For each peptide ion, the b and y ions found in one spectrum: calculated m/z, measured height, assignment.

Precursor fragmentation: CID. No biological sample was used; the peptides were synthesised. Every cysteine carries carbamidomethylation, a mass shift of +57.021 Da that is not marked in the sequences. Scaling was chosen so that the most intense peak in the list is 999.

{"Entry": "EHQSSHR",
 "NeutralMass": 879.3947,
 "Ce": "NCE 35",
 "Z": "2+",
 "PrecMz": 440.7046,
 "msms": [[175.119, 358, "y1"], [267.109, 480, "b2"], [285.119, 46, "b5²⁺"], [312.178, 205, "y2"], [353.649, 74, "b6²⁺"], [376.183, 864, "y6²⁺"], [395.167, 522, "b3"], [399.210, 290, "y3"], [482.199, 62, "b4"], [486.242, 683, "y4"], [569.231, 74, "b5"], [614.300, 999, "y5"], [706.290, 143, "b6"], [751.359, 53, "y6"]]}

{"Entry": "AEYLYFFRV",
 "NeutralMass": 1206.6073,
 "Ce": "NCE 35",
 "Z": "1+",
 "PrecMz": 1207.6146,
 "msms": [[364.150, 24, "b3"], [421.256, 12, "y3"], [477.234, 26, "b4"], [568.324, 21, "y4"], [640.298, 39, "b5"], [731.388, 51, "y5"], [787.366, 50, "b6"], [844.472, 29, "y6"], [934.435, 33, "b7"], [1007.535, 999, "y7"], [1090.536, 256, "b8"], [1136.578, 7, "y8"]]}

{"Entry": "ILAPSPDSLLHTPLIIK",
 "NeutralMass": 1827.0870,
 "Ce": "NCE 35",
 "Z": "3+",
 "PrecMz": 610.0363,
 "msms": [[187.144, 1, "y3²⁺"], [227.175, 106, "b2"], [260.197, 7, "y2"], [292.213, 1, "y5²⁺"], [298.213, 68, "b3"], [373.281, 3, "y3"], [395.265, 2, "b4"], [411.266, 3, "y7²⁺"], [482.297, 8, "b5"], [486.365, 3, "y4"], [524.350, 6, "y9²⁺"], [567.866, 14, "y10²⁺"], [572.822, 11, "b11²⁺"], [583.418, 17, "y5"], [623.346, 1, "b12²⁺"], [625.379, 1, "y11²⁺"], [673.906, 20, "y12²⁺"], [684.465, 9, "y6"], [694.377, 12, "b7"], [717.422, 22, "y13²⁺"], [728.414, 9, "b14²⁺"], [765.948, 802, "y14²⁺"], [781.409, 3, "b8"], [784.956, 7, "b15²⁺"], [801.467, 999, "y15²⁺"], [821.524, 7, "y7"], [841.498, 4, "b16²⁺"], [858.009, 79, "y16²⁺"], [894.493, 1, "b9"], [934.608, 3, "y8"], [1007.577, 2, "b10"], [1047.693, 1, "y9"], [1134.724, 2, "y10"], [1342.737, 1, "b13"], [1346.804, 1, "y12"], [1455.821, 1, "b14"], [1568.905, 1, "b15"]]}

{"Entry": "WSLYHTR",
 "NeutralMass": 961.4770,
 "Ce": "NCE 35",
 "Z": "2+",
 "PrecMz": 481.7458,
 "msms": [[175.119, 53, "y1"], [274.119, 293, "b2"], [276.167, 202, "y2"], [288.648, 29, "y4²⁺"], [345.190, 321, "y5²⁺"], [387.203, 70, "b3"], [388.706, 194, "y6²⁺"], [413.226, 479, "y3"], [550.266, 62, "b4"], [576.289, 753, "y4"], [687.325, 143, "b5"], [689.373, 999, "y5"], [776.405, 441, "y6"], [788.373, 54, "b6"]]}

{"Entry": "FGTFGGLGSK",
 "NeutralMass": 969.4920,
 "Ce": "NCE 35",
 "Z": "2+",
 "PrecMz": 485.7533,
 "msms": [[147.113, 31, "y1"], [205.097, 231, "b2"], [231.140, 58, "y5²⁺"], [234.145, 56, "y2"], [259.650, 12, "y6²⁺"], [291.166, 133, "y3"], [306.145, 294, "b3"], [333.184, 75, "y7²⁺"], [383.708, 213, "y8²⁺"], [404.250, 68, "y4"], [412.219, 40, "y9²⁺"], [453.213, 151, "b4"], [461.272, 200, "y5"], [510.235, 33, "b5"], [518.293, 999, "y6"], [567.256, 36, "b6"], [665.362, 647, "y7"], [680.340, 44, "b7"], [737.362, 24, "b8"], [766.409, 612, "y8"], [823.431, 289, "y9"], [824.394, 160, "b9"]]}

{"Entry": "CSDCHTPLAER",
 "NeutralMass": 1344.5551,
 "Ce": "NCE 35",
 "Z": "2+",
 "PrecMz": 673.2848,
 "msms": [[248.070, 9, "b2"], [304.162, 62, "y2"], [343.695, 3, "y6²⁺"], [363.097, 79, "b3"], [375.199, 106, "y3"], [381.121, 10, "b6²⁺"], [412.225, 37, "y7²⁺"], [486.189, 28, "b8²⁺"], [488.283, 38, "y4"], [492.240, 230, "y8²⁺"], [521.708, 13, "b9²⁺"], [523.128, 65, "b4"], [549.753, 94, "y9²⁺"], [585.336, 999, "y5"], [586.229, 219, "b10²⁺"], [593.269, 88, "y10²⁺"], [660.186, 201, "b5"], [686.383, 403, "y6"], [761.234, 408, "b6"], [823.442, 251, "y7"], [858.287, 2, "b7"], [971.371, 66, "b8"], [983.473, 184, "y8"], [1042.408, 48, "b9"], [1098.500, 54, "y9"], [1171.451, 143, "b10"], [1185.532, 4, "y10"]]}

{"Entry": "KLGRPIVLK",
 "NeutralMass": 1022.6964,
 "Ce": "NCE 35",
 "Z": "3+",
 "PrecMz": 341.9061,
 "msms": [[147.113, 44, "y1"], [180.136, 1, "y3²⁺"], [228.158, 8, "b4²⁺"], [242.186, 7, "b2"], [260.197, 13, "y2"], [285.205, 9, "y5²⁺"], [299.208, 1, "b3"], [333.227, 3, "b6²⁺"], [359.265, 6, "y3"], [363.255, 1, "y6²⁺"], [382.761, 22, "b7²⁺"], [391.766, 293, "y7²⁺"], [439.303, 103, "b8²⁺"], [448.308, 999, "y8²⁺"], [455.309, 4, "b4"], [472.349, 1, "y4"], [552.362, 1, "b5"], [569.402, 12, "y5"], [665.446, 1, "b6"], [725.503, 1, "y6"], [764.514, 2, "b7"]]}

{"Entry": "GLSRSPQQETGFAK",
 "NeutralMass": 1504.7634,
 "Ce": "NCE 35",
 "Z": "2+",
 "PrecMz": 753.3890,
 "msms": [[218.150, 72, "y2"], [258.145, 18, "b3"], [365.218, 110, "y3"], [414.246, 214, "b4"], [422.240, 250, "y4"], [427.728, 9, "b8²⁺"], [492.249, 27, "b9²⁺"], [501.278, 154, "b5"], [503.254, 19, "y9²⁺"], [523.287, 679, "y5"], [542.773, 30, "b10²⁺"], [546.770, 55, "y10²⁺"], [571.283, 165, "b11²⁺"], [598.331, 58, "b6"], [624.820, 122, "y11²⁺"], [644.818, 200, "b12²⁺"], [652.330, 242, "y6"], [668.336, 269, "y12²⁺"], [680.336, 167, "b13²⁺"], [724.878, 9, "y13²⁺"], [726.389, 346, "b7"], [780.389, 87, "y7"], [854.448, 377, "b8"], [908.447, 27, "y8"], [983.490, 999, "b9"], [1005.500, 393, "y9"], [1084.538, 299, "b10"], [1092.532, 290, "y10"], [1141.560, 331, "b11"], [1248.633, 4, "y11"], [1288.628, 614, "b12"], [1335.665, 22, "y12"], [1359.665, 599, "b13"]]}

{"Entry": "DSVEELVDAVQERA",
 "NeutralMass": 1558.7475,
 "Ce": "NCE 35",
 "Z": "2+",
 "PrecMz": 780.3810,
 "msms": [[246.156, 56, "y2"], [302.135, 13, "b3"], [375.199, 157, "y3"], [431.177, 31, "b4"], [444.233, 8, "y8²⁺"], [503.257, 854, "y4"], [560.220, 83, "b5"], [565.296, 23, "y10²⁺"], [602.326, 288, "y5"], [629.817, 95, "y11²⁺"], [673.304, 681, "b6"], [673.363, 681, "y6"], [679.352, 245, "y12²⁺"], [722.868, 124, "y13²⁺"], [735.857, 999, "b13²⁺"], [772.372, 237, "b7"], [788.390, 541, "y7"], [887.399, 503, "b8"], [887.458, 503, "y8"], [958.436, 346, "b9"], [1000.542, 186, "y9"], [1057.505, 814, "b10"], [1129.585, 95, "y10"], [1185.563, 96, "b11"], [1258.627, 43, "y11"], [1314.606, 128, "b12"], [1357.696, 20, "y12"]]}

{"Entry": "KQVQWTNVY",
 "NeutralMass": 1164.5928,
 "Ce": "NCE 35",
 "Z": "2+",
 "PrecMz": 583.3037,
 "msms": [[182.081, 95, "y1"], [257.161, 8, "b2"], [281.150, 100, "y2"], [356.229, 126, "b3"], [386.211, 2, "b6²⁺"], [395.193, 29, "y3"], [443.233, 107, "b7²⁺"], [484.288, 441, "b4"], [492.767, 999, "b8²⁺"], [496.240, 146, "y4"], [670.367, 228, "b5"], [682.320, 154, "y5"], [771.415, 101, "b6"], [810.378, 66, "y6"], [885.458, 231, "b7"], [909.446, 21, "y7"], [984.526, 340, "b8"], [1037.505, 2, "y8"]]}

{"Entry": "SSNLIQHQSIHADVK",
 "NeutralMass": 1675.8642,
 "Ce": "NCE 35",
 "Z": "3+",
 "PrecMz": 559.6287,
 "msms": [[175.071, 6, "b2"], [246.181, 166, "y2"], [285.156, 3, "y5²⁺"], [289.114, 13, "b3"], [361.208, 4, "y3"], [385.214, 11, "y7²⁺"], [402.198, 23, "b4"], [432.245, 5, "y4"], [449.243, 3, "y8²⁺"], [454.733, 3, "b8²⁺"], [498.249, 10, "b9²⁺"], [515.282, 15, "b5"], [517.773, 33, "y9²⁺"], [554.791, 4, "b10²⁺"], [569.304, 15, "y5"], [581.802, 23, "y10²⁺"], [623.320, 11, "b11²⁺"], [638.344, 145, "y11²⁺"], [643.341, 11, "b6"], [658.839, 4, "b12²⁺"], [682.388, 4, "y6"], [694.886, 52, "y12²⁺"], [716.352, 999, "b13²⁺"], [751.907, 108, "y13²⁺"], [765.887, 20, "b14²⁺"], [769.420, 3, "y7"], [780.400, 5, "b7"], [795.423, 9, "y14²⁺"], [897.479, 6, "y8"], [908.458, 4, "b8"], [995.490, 2, "b9"], [1034.538, 3, "y9"], [1108.575, 6, "b10"]]}

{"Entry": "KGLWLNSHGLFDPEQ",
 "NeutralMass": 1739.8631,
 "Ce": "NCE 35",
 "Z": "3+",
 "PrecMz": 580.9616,
 "msms": [[186.124, 1, "b2"], [243.147, 1, "b4²⁺"], [276.119, 4, "y2"], [299.208, 1, "b3"], [373.172, 62, "y3"], [400.227, 1, "b7²⁺"], [468.756, 4, "b8²⁺"], [485.287, 3, "b4"], [488.199, 20, "y4"], [497.267, 3, "b9²⁺"], [515.235, 3, "y9²⁺"], [553.809, 29, "b10²⁺"], [572.257, 9, "y10²⁺"], [598.371, 1, "b5"], [627.343, 58, "b11²⁺"], [635.267, 4, "y5"], [684.857, 306, "b12²⁺"], [712.414, 2, "b6"], [721.839, 1, "y12²⁺"], [733.383, 87, "b13²⁺"], [748.351, 2, "y6"], [778.381, 1, "y13²⁺"], [797.904, 999, "b14²⁺"], [805.373, 3, "y7"], [806.891, 13, "y14²⁺"], [936.505, 2, "b8"], [942.432, 1, "y8"], [993.526, 1, "b9"], [1029.464, 1, "y9"], [1106.611, 1, "b10"], [1253.679, 2, "b11"], [1256.591, 1, "y11"], [1368.706, 2, "b12"], [1442.670, 1, "y12"]]}